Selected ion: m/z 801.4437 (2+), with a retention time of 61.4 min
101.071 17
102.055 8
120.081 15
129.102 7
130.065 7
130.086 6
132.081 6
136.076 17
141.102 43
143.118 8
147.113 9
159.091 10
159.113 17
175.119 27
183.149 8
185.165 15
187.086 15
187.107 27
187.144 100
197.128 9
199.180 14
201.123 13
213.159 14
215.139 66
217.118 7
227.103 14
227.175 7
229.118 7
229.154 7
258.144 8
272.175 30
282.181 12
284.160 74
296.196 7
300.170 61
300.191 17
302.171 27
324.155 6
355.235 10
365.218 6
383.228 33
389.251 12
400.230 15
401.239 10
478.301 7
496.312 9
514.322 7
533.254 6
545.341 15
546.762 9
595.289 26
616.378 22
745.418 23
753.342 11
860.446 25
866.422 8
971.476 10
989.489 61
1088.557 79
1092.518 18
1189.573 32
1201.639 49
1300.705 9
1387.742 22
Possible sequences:
  TLSVLVEDEAGVLTR - high
Modifications: none; Elemental formula: C69H120N18O25; Monoisotopic mass: 1600.8672 Da; Intensity explained: 63%; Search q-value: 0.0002; Protein match: Acetolactate synthase small subunit (Synpcc7942_2434, Q31KF5); Position in protein: 4-18; Order taken from the database: T1-L2, G11-V12, L13-T14
Peak labels:
101.071 17 ?
102.055 8 immonium E
120.081 15 ?
129.102 7 ?
130.065 7 ?
130.086 6 ?
132.081 6 ?
136.076 17 ?
141.102 43 ?
143.118 8 ?
147.113 9 ?
159.091 10 ?
159.113 17 int(SV-CO)
175.119 27 y1
183.149 8 ?
185.165 15 int(VL-CO)
187.086 15 ?
187.107 27 int(SV)
187.144 100 a2
197.128 9 b2-H2O
199.180 14 ?
201.123 13 int(LS)
213.159 14 int(VL)
215.139 66 b2
217.118 7 ?
227.103 14 ?
227.175 7 ?
229.118 7 int(VE)
229.154 7 ?
258.144 8 ?
272.175 30 ?
282.181 12 int(LSV-H2O)
284.160 74 b3-H2O
296.196 7 ?
300.170 61 ?
300.191 17 int(LSV)
302.171 27 b3
324.155 6 ?
355.235 10 ?
365.218 6 ?
383.228 33 b4-H2O
389.251 12 y3
400.230 15 ?
401.239 10 b4
478.301 7 ?
496.312 9 b5-H2O
514.322 7 b5
533.254 6 ?
545.341 15 y5
546.762 9 ?
595.289 26 ?
616.378 22 y6
745.418 23 y7
753.342 11 ?
860.446 25 y8
866.422 8 ?
971.476 10 y9-H2O
989.489 61 y9
1088.557 79 y10
1092.518 18 ?
1189.573 32 ?
1201.639 49 y11
1300.705 9 y12
1387.742 22 y13

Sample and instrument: Sampled organism(s): Synechococcus elongatus PCC 7942 = FACHB-805. The sample: strain: PCC 7942; material: isolated thylakoid membranes; genotype: wild type; medium: BG11; treatment: growth light (40 µmol photons m-2 s-1); time: 14 days. The peptides result from digestion with trypsin. The measurements were made on Q Exactive.